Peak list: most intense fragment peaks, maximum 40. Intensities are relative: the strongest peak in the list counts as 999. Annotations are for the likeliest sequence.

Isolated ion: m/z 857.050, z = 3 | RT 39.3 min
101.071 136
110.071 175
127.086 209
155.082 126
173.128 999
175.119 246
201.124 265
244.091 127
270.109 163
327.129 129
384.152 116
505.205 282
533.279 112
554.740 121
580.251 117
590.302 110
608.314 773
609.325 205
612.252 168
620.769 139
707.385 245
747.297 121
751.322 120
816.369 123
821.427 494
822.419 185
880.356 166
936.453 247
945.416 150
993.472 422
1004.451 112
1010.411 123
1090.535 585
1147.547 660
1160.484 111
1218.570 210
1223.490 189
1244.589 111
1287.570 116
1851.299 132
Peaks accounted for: none
Candidate: not identified
Precursor neutral mass: 2568.128 Da

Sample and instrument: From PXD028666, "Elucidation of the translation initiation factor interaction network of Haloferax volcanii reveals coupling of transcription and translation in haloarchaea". The sample is from Haloferax volcanii. Conditions of this sample: material: cytoplasmic extract, nickel affinity eluate; extract: His6-tag co-affinity isolation, tryptic digest. The enzyme used for digestion was trypsin. Acquired on LTQ Orbitrap Velos with HCD.